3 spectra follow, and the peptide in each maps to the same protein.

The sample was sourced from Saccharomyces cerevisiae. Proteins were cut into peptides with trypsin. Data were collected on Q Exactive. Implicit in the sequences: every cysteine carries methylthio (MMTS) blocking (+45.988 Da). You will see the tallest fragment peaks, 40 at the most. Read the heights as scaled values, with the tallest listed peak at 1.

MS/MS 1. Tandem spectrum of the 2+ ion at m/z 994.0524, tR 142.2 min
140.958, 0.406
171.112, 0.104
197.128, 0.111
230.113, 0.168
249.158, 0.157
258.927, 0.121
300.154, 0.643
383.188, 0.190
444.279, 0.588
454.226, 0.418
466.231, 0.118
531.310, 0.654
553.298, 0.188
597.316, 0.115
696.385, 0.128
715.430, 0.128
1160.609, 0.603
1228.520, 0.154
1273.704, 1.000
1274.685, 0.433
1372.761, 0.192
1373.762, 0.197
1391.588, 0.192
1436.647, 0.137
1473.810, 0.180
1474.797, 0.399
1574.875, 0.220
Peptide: IGELTTVINTTEAISPSLK
Estimated confidence: almost certain, 99%
Fragment annotation: 171.112 is b2; 300.154 is b3; 444.279 is y4; 531.310 is y5; 597.316 is b6-H2O; 696.385 is b7-H2O; 715.430 is y7; 1160.609 is y11; 1273.704 is y12; 1372.761 is y13; 1373.762 is y13 M+1; 1473.810 is y14

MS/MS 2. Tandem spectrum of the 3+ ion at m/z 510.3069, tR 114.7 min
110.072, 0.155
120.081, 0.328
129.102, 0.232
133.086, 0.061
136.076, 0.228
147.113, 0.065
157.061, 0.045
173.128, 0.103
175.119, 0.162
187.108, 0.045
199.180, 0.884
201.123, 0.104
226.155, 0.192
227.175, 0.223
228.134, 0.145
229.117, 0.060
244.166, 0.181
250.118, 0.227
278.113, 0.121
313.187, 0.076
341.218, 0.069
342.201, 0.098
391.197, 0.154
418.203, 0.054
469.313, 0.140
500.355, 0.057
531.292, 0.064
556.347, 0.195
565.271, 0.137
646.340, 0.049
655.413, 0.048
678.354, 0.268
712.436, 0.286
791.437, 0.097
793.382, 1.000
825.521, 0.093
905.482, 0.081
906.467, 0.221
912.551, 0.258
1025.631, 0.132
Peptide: LLNYLSLGVSPKPK
Estimated confidence: almost certain, 99%
Fragment annotation: 129.102 is y1-H2O; 136.076 is Imm-Y; 147.113 is y1; 199.180 is a2; 226.155 is y2-H2O; 227.175 is b2; 244.166 is y2; 313.187 is SPK internal; 341.218 is b3; 391.197 is LNY internal; 469.313 is y4; 556.347 is y5; 655.413 is y6; 712.436 is y7; 825.521 is y8; 912.551 is y9; 1025.631 is y10

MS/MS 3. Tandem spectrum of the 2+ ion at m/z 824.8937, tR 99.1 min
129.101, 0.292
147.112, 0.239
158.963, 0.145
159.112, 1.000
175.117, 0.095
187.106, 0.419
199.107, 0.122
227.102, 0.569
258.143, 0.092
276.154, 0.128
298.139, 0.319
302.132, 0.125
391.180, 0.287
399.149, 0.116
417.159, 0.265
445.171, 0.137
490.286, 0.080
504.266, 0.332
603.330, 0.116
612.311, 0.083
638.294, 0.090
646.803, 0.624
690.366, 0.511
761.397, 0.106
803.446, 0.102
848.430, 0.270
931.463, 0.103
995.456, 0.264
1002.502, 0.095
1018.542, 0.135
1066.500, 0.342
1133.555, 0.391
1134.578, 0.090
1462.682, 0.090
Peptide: SVDDVDTNLSVIDEK
Estimated confidence: highly likely, 90%
Fragment annotation: 129.101 is y1-H2O; 147.112 is y1; 159.112 is a2; 187.106 is b2; 258.143 is y2-H2O; 276.154 is y2; 302.132 is b3; 391.180 is y3; 399.149 is b4-H2O; 417.159 is b4; 504.266 is y4; 603.330 is y5; 690.366 is y6; 803.446 is y7; 1018.542 is y9; 1133.555 is y10; 1462.682 is y13

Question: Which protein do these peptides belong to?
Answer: K(+)/H(+) antiporter 1 (KHA1, P40309).

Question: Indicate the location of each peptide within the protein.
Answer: IGELTTVINTTEAISPSLK (478-496), LLNYLSLGVSPKPK (497-510), SVDDVDTNLSVIDEK (548-562).

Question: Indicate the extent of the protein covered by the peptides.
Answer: Residues covered: 48; residues in the protein: 873; coverage: 5%.